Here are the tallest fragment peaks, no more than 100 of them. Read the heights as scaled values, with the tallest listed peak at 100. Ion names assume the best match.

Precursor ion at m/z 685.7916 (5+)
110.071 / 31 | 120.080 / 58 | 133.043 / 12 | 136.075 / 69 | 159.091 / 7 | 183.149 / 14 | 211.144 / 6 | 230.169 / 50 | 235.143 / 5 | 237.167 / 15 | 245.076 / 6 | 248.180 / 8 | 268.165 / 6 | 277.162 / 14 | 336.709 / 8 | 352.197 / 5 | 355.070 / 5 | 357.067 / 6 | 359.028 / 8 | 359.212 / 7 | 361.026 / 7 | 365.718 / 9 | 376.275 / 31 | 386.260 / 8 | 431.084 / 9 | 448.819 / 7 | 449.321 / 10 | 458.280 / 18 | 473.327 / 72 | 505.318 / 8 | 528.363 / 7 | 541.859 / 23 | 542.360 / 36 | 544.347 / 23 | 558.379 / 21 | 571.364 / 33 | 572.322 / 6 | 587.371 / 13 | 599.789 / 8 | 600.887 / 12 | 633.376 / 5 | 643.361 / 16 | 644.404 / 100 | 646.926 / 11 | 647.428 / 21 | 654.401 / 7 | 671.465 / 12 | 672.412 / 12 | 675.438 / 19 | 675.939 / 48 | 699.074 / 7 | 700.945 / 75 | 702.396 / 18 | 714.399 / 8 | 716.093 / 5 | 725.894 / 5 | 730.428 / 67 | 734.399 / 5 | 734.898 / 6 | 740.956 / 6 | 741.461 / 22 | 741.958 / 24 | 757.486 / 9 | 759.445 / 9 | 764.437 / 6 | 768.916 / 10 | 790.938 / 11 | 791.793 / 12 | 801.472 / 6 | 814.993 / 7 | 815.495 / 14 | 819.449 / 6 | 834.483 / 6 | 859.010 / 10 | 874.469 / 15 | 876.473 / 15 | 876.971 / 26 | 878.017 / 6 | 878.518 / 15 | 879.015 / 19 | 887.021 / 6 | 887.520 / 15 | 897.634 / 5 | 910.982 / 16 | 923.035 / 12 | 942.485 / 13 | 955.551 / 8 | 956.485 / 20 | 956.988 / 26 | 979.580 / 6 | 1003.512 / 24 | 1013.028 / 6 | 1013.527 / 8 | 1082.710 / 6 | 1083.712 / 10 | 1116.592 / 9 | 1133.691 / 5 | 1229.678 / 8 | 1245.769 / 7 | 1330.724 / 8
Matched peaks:
m/z 110.071: imm H
m/z 133.043: imm C(cam)
m/z 230.169: tag ion
m/z 352.197: int LTH
m/z 359.212: b1
m/z 365.718: y4++
m/z 376.275: y1
m/z 458.280: b2
m/z 505.318: y2
m/z 544.347: y5++
m/z 558.379: int SIK[+229.1629]
m/z 571.364: b3
m/z 600.887: y6++
m/z 633.376: y3
m/z 644.404: y7++
m/z 654.401: b4-H2O
m/z 671.465: int LSIK[+229.1629]
m/z 672.412: b4
m/z 699.074: y14+++
m/z 700.945: y8++
m/z 730.428: y4
m/z 734.399: b11++
m/z 734.898: b11++ M+1
m/z 757.486: y9++
m/z 759.445: b5
m/z 790.938: b12++
m/z 819.449: b13++
m/z 874.469: b6
m/z 876.473: b14++
m/z 876.971: b14++ M+1
m/z 923.035: y12++
m/z 956.485: b15++
m/z 956.988: b15++ M+1
m/z 979.580: y13++
m/z 1003.512: b7
m/z 1013.028: b16++
m/z 1013.527: b16++ M+1
m/z 1116.592: b8
m/z 1229.678: b9
m/z 1330.724: b10
Peptide: [+229.1629]-EVITSDELLTHLGNC[+57.0215]LLSIK[+229.1629]PQEK[+229.1629]
Probability correct: 99%
Formula: C143[13C]12H261N34[15N]3O46S; Precursor mass error: -1.2 ppm; Share of listed intensity explained: 48%; Bond coverage: 23 of 23; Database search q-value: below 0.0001; From protein: Ubiquitin carboxyl-terminal hydrolase MINDY-1 (Mindy1, Q76LS9); Protein positions: 159-182; Protein's organism: Mus musculus

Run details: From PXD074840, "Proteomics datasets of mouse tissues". Derived from Mus musculus. Sample conditions: strain: C57BL/6N; sex: male and female mixed in TMT set. The proteins had been digested by trypsin. Instrument: Orbitrap Exploris 240 (fragmentation by HCD).